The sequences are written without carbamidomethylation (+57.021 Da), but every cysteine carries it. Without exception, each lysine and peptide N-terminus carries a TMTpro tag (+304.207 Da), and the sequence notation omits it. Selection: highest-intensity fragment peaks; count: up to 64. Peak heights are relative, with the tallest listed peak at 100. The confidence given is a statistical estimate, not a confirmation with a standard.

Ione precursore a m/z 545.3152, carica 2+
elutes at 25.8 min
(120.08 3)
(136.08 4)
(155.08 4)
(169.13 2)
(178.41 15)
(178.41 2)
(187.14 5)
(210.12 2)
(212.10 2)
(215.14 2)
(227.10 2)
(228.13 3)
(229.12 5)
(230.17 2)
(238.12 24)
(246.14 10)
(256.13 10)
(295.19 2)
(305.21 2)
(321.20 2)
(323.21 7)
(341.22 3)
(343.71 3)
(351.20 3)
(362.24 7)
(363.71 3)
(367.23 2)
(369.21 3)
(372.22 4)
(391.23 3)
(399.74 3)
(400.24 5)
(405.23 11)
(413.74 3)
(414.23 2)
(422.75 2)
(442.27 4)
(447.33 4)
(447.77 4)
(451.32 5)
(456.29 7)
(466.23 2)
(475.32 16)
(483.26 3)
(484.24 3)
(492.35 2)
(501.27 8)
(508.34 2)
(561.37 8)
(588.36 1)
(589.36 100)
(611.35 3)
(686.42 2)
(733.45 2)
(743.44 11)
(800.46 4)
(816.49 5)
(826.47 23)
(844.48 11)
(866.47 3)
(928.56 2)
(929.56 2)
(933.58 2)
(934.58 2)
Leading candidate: GLNPGTLN - 99%
Chemical formula: C41[13C]7H81N11[15N]2O15; Theoretical neutral mass: 1088.6151 Da; Mass error: +0.7 ppm; Cleavages seen: 6 of 7; From protein: Receptor-type tyrosine-protein phosphatase kappa (PTPRK, Q15262); Location: 117-124; Species: Homo sapiens; Cleavage: one end was not made by the enzyme
Fragment matches: 155.08 is int. PG | 187.14 is int. TL-CO | 212.10 is int. NP | 215.14 is int. TL | 228.13 is y2-H2O | 229.12 is y2-NH3 | 238.12 is int. PGT-H2O | 246.14 is y2 | 256.13 is int. PGT | 305.21 is tag ion | 362.24 is b1 | 369.21 is int. PGTL | 447.33 is a2 | 475.32 is b2 | 483.26 is y5-H2O | 484.24 is y5-NH3 | 501.27 is y5 | 561.37 is a3 | 589.36 is b3 | 686.42 is b4 | 743.44 is b5 | 816.49 is a6 | 826.47 is b6-H2O | 844.48 is b6

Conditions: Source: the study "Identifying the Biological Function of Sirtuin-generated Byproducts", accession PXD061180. Origin (species): Homo sapiens. Experimental condition: strain: HCT116; material: cell lysate; extract: soluble fraction after 48-58 °C heat gradient; multiplexed treatments: water control, O-acetyl-ADP-ribose, ADP-ribose, nicotinamide, NAD, AMP (1 mM each). The sample was digested using trypsin. Mass spectrometer Orbitrap Fusion Lumos, fragmentation HCD.